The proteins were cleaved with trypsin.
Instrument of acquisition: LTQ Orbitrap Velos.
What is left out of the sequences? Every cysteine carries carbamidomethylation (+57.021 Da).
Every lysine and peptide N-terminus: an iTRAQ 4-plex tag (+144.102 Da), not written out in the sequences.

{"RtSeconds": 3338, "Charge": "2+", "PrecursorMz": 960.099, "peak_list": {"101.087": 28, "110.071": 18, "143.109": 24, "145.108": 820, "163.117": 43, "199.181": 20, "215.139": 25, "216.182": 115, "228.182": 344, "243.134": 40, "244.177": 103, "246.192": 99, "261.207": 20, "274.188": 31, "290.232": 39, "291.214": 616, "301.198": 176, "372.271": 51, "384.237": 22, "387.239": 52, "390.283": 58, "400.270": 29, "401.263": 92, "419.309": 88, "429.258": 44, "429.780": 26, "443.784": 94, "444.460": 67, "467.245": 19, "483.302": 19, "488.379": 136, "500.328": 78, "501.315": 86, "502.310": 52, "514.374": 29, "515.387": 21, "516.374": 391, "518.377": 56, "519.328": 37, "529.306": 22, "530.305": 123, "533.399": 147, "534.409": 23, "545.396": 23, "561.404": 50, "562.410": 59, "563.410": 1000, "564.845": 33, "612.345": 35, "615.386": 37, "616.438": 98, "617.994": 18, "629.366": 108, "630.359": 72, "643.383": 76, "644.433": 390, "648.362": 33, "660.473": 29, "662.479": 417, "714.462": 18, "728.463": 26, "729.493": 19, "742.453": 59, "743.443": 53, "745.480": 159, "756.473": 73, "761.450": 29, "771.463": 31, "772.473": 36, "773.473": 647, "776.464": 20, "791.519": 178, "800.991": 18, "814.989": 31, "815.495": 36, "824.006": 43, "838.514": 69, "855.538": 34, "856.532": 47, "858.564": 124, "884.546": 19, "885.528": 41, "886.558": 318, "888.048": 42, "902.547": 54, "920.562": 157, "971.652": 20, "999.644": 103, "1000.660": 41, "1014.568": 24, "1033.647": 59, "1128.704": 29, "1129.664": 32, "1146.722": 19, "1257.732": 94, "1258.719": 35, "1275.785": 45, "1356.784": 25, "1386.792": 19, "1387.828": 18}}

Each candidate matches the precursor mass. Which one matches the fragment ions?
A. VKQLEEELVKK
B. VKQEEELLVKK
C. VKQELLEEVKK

Result: C, VKQELLEEVKK. Looking at matched b and y ions, we get 15 for A, 15 for B and 22 for C.

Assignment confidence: 0.99
Peak identities:
* 145.108 = whole tag
* 215.139 = EL-CO internal
* 216.182 = a1
* 243.134 = EL internal
* 244.177 = b1
* 274.188 = y1-NH3
* 291.214 = y1
* 372.271 = VK internal
* 401.263 = KQ internal
* 443.784 = b5++
* 483.302 = EVK-H2O internal
* 488.379 = a2
* 500.328 = b6++
* 501.315 = EVK internal
* 502.310 = EVK internal M+1
* 516.374 = b2
* 530.305 = KQE internal
* 545.396 = y2-H2O
* 563.410 = y2
* 564.845 = b7++
* 616.438 = a3
* 629.366 = b8++
* 630.359 = EEVK internal
* 643.383 = KQEL internal
* 644.433 = b3
* 662.479 = y3
* 745.480 = a4
* 773.473 = b4
* 791.519 = y4
* 814.989 = b10++
* 815.495 = b10++ M+1
* 838.514 = y10++
* 858.564 = a5
* 886.558 = b5
* 902.547 = y5-H2O
* 920.562 = y5
* 971.652 = a6
* 999.644 = b6
* 1000.660 = b6 M+1
* 1033.647 = y6
* 1146.722 = y7
* 1257.732 = b8
* 1258.719 = b8 M+1
* 1275.785 = y8
* 1356.784 = b9
* 1386.792 = y9-NH3